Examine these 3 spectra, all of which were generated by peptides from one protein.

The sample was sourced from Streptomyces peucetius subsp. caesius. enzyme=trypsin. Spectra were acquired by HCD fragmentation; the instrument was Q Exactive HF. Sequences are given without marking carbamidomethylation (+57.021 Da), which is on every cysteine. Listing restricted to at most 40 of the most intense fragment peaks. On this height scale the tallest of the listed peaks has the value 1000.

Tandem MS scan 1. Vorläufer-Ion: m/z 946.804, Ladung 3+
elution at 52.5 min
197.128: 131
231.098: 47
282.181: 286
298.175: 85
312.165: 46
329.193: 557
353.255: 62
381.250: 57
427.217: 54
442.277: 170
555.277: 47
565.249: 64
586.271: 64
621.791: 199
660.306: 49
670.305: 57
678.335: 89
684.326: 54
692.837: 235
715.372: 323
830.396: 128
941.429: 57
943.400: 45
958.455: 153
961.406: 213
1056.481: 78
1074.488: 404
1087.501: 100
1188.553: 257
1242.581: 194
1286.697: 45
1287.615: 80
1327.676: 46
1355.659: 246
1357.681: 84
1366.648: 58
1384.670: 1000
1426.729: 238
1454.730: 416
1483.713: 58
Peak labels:
197.128,internal VP
231.098,internal TE
282.181,internal IPA
298.175,internal PVT
312.165,y3-NH3
329.193,y3
381.250,internal PALV
427.217,internal PVTE
442.277,y4
555.277,internal PVTEQ
586.271,b10++
621.791,b11++
670.305,internal PVTEQD
678.335,b12++
684.326,y13-NH3++
692.837,y13++
715.372,y7
830.396,y8
941.429,y9-NH3
943.400,b8-H2O
958.455,y9
961.406,b8
1056.481,b9-H2O
1074.488,b9
1087.501,y10
1188.553,y11
1242.581,b11
1287.615,y12
1355.659,b12
1366.648,y13-H2O
1384.670,y13
1426.729,a13
1454.730,b13
Rank 1: ADDICRTEIPALVPVTEQDGSELPGR
Assignment confidence: 99%

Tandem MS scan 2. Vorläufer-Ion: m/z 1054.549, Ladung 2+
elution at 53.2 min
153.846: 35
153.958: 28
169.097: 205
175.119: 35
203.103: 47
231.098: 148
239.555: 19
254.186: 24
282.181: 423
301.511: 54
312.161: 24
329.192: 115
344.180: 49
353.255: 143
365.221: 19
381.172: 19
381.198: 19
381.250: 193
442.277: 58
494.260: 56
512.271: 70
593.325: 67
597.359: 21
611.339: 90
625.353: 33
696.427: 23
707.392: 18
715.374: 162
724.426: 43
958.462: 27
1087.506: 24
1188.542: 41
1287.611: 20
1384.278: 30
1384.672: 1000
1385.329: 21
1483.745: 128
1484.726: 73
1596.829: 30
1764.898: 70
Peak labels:
169.097,internal PA
175.119,y1
203.103,a2
231.098,b2
282.181,internal IPA
312.161,y3-NH3
329.192,y3
344.180,b3
381.250,internal PALV
442.277,y4
494.260,b5-H2O
512.271,b5
597.359,a6
625.353,b6
696.427,a7
715.374,y7
724.426,b7
958.462,y9
1087.506,y10
1188.542,y11
1287.611,y12
1384.672,y13
1483.745,y14
1596.829,y15
1764.898,y17
Rank 1: TEIPALVPVTEQDGSELPGR
Assignment confidence: 99%

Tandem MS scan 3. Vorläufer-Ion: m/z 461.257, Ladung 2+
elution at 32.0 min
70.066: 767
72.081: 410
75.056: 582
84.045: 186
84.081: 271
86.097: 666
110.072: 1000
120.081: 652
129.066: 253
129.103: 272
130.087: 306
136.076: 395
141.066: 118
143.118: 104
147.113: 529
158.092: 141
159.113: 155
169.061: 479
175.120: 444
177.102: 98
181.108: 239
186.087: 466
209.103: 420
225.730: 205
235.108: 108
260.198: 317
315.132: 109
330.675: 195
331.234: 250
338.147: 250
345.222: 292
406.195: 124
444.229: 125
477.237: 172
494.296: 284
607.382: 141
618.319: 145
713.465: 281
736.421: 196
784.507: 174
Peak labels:
84.045,imm(E-H2O)
84.081,imm(K-NH3)
86.097,imm(L/I)
129.103,y1-H2O
130.087,y1-NH3
136.076,imm(Y)
147.113,y1
158.092,a2
169.061,b2-NH3
186.087,b2
260.198,y2
315.132,b3
331.234,y3
406.195,internal ELY
477.237,internal ELYA
494.296,y4
607.382,y5
736.421,y6
Rank 1: GQELYAIK
Assignment confidence: 99%

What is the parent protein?
ABC transporter ATP-binding protein (OGH68_23885, A0ABY6IB22).

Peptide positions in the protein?
GQELYAIK (285-292), ADDICRTEIPALVPVTEQDGSELPGR (314-339), TEIPALVPVTEQDGSELPGR (320-339).

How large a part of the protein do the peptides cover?
10%, that is 34 of 352 residues.